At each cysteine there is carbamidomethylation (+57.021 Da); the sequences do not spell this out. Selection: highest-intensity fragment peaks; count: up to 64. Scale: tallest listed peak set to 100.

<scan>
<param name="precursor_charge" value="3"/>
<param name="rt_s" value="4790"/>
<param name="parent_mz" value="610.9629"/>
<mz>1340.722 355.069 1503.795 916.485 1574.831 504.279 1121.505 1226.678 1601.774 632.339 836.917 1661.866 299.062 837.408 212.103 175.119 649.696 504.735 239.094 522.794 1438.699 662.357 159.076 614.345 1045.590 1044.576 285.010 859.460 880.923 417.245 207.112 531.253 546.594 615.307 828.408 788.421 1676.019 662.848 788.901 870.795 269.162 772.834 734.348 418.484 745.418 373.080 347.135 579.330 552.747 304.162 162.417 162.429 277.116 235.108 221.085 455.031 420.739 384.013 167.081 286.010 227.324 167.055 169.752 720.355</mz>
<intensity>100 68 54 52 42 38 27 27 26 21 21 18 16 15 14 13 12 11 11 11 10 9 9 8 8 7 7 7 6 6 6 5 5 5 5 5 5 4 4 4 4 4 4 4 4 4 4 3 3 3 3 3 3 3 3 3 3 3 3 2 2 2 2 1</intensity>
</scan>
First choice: ASAY(+79.97)NSLKGNLQSLER, probability 0.75; else ASAYNS(+79.97)LKGNLQSLER, probability 0.25
The doubt is over which residue is modified.
From protein: V-type proton ATPase subunit C (LOC113091852, A0A6P6NX41) | Position in protein: 139-154
Explained peaks (first sequence): 159.076: b2; 175.119: y1; 212.103: b3-18; 304.162: y2; 417.245: y3; 504.279: y4; 522.794: y9^2; 579.330: y10^2; 614.345: y11-17^2; 615.307: y5-17; 632.339: y5; 745.418: y6; 828.408: y14-17^2; 836.917: y14^2; 859.460: y7; 916.485: y8; 1044.576: y9; 1226.678: y11-18; 1340.722: y12-18; 1601.774: y13

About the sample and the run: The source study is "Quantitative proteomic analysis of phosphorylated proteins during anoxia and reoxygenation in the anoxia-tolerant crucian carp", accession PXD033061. The sample was sourced from Carassius carassius. Sample details: material: brain; extract: phosphopeptides (TiO2 enrichment). The digestion used trypsin. Acquisition instrument: Q Exactive.